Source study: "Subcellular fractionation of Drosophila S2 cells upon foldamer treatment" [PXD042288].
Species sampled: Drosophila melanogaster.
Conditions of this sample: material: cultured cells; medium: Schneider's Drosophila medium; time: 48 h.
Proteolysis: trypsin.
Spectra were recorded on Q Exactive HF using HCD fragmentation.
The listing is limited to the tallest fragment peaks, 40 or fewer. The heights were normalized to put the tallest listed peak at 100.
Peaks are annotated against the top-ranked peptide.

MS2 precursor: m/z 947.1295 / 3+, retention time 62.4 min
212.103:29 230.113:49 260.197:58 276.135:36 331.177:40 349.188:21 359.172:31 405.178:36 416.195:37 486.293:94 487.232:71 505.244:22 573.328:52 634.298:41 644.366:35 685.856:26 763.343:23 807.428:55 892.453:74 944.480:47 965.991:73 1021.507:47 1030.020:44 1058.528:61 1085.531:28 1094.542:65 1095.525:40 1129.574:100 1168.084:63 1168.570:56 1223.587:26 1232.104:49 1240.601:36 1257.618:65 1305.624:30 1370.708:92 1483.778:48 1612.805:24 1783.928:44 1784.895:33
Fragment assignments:
y2 +IK: 260.197
y4 +PE: 486.293
y5 +S: 573.328
y6 +A: 644.366
y7 +Y: 807.428
y8 +H: 944.480
y9 +N: 1058.528
y10 +A: 1129.574
y11 +Q: 1257.618
y12 +L: 1370.708
y12(2+): 685.856
y13 +L: 1483.778
y14 +E: 1612.805
y16 +GN: 1783.928
y16(2+): 892.453
y17(2+) +F: 965.991
y18(2+) +Q: 1030.020
y19(2+) +E: 1094.542
y20(2+) +F: 1168.084
y22(2+) +GA: 1232.104
y23(2+) +F: 1305.624
b3 +AGT: 230.113
b6 +FGA: 505.244
y11-17: 1240.601
y18-17(2+): 1021.507
y19-18(2+): 1085.531
y22-17(2+): 1223.587
b3-18: 212.103
b4-18: 359.172
b5-18: 416.195
b6-18: 487.232
b7-18: 634.298
b8-18: 763.343
internal QF: 276.135
internal FEQ: 405.178
Peptide matches:
- AGTFGAFEQFGNELLQANHYASPEIK [almost certain]
PTMs: none; Calculated monoisotopic mass: 2838.3613 Da; Matched intensity: 90%; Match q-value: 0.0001; Protein match: Spectrin alpha chain (alpha-Spec, P13395); Protein positions: 1340-1365